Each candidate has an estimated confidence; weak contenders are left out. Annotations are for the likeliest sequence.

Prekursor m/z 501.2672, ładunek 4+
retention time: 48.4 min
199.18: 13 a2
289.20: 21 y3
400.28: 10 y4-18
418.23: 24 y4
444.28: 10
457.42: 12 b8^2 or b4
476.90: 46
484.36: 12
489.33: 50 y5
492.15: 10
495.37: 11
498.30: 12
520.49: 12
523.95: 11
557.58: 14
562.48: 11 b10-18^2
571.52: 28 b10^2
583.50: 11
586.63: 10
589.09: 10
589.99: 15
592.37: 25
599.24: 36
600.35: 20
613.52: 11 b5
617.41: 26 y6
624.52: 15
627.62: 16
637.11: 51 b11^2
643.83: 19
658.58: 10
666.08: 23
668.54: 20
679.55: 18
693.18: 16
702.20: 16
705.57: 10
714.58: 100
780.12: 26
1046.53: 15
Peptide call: LLDDRKATVEMIQAEGGR 99%
PTMs: none
Mass error: +4.2 ppm
Matched intensity: 31%
Species: Pogona vitticeps

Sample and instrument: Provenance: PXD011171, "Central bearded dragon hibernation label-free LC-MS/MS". Biological source: Pogona vitticeps. enzyme=trypsin. The data come from Orbitrap Fusion Lumos. The fragment scans are low resolution (about ±0.5 m/z).